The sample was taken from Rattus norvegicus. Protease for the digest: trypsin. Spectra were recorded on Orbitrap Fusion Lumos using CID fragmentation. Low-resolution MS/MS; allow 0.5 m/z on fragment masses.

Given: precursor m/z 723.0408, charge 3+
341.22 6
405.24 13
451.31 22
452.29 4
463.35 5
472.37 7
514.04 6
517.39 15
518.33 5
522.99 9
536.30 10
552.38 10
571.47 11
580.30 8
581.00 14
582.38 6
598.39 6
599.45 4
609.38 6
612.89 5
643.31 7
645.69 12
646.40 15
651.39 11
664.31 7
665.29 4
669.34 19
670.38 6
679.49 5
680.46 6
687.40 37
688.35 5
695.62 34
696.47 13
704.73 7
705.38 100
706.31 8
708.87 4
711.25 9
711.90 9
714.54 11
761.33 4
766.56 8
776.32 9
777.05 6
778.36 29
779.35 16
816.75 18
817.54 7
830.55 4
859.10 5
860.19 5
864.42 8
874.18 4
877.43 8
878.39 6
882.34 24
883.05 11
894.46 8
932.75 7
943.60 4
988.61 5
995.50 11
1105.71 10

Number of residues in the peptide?
Residue count: 16.

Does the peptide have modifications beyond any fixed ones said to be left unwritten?
Yes. Reportable: a TMTpro tag on the N-terminus.

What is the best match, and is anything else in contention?
[TMTpro]-VIPDTLTDMVNQMTER
Posterior probability: 99%

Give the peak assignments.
{"y3": 405.24, "b2": 517.39, "b7^2": 522.99, "y4": 536.30, "b8-18^2": 571.47, "y10^2": 612.89, "b9^2": 645.69, "y5": 664.31, "y11^2": 669.34, "b10^2": 695.62, "y6-17": 761.33, "y6": 778.36, "y6+i": 779.35, "b12^2": 816.75, "b5": 830.55, "y7": 877.43, "y7+i": 878.39, "y15^2 or b13^2": 882.34, "b6": 943.60}

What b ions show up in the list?
b2, b5, b6, b7, b9, b10 and b12.

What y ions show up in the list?
y3, y4, y5, y6, y7, y10 and y11.

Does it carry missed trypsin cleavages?
None were missed.